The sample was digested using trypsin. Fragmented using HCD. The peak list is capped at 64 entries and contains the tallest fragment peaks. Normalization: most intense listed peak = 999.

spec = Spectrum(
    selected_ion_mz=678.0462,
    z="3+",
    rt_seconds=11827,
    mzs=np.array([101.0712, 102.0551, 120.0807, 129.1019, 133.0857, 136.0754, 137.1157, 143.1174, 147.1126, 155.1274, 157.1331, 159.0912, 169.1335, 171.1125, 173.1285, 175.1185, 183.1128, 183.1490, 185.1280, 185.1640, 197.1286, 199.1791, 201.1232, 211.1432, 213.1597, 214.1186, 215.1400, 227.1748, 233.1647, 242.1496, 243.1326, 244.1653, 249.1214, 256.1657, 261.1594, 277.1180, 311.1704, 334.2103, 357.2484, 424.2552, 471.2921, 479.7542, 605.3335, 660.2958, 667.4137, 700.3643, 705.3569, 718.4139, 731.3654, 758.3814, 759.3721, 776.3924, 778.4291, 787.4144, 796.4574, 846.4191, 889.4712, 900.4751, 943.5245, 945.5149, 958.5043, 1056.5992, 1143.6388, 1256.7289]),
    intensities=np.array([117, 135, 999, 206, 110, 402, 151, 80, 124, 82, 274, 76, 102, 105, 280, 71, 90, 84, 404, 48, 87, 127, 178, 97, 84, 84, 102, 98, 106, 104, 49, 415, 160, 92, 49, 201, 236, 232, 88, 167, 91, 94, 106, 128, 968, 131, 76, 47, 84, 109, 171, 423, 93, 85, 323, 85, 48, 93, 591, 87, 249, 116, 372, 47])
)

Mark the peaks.
| m/z | ion |
|---|---|
| 120.0807 | immonium F |
| 667.4137 | y6 |
| 943.5245 | y8 |
| 776.3924 | b8 |
| 244.1653 | y2 |
| 185.1280 | b2 |
| 136.0754 | immonium Y |
| 1143.6388 | y10 |
| 796.4574 | y7 |
| 173.1285 | int(IS-CO) |
| 157.1331 | a2 |
| 958.5043 | b10-H2O |
| 311.1704 | int(PVN) |
| 334.2103 | y6²⁺ |
| 129.1019 | y1-H2O |
| 277.1180 | int(FE) |
| 201.1232 | int(IS) |
| 759.3721 | b8-NH3 |
| 424.2552 | int(PVNL) |
| 249.1214 | int(FE-CO) |
| 102.0551 | immonium E |
| 660.2958 | b7-NH3 |
| 147.1126 | y1 |
| 1056.5992 | y9 |
| 758.3814 | b8-H2O |
| 233.1647 | int(IF-CO) |
| 169.1335 | int(PV-CO) |
| 211.1432 | int(LP) |
| 256.1657 | b3 |
| 471.2921 | y4 |
| 183.1128 | int(IS-H2O) |
| 357.2484 | y3 |
| 197.1286 | int(PV) |
| 183.1490 | int(LP-CO) |
| 213.1597 | int(VI) |
| 214.1186 | int(NV) |
| 261.1594 | int(IF) |
| 185.1640 | int(VI-CO) |
| 889.4712 | b9 |
| 1256.7289 | y11 |

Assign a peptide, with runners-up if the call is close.
IAASYGNVISIFEPVNLPK (prob. 99%)

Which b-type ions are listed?
b2, b3, b8 and b9.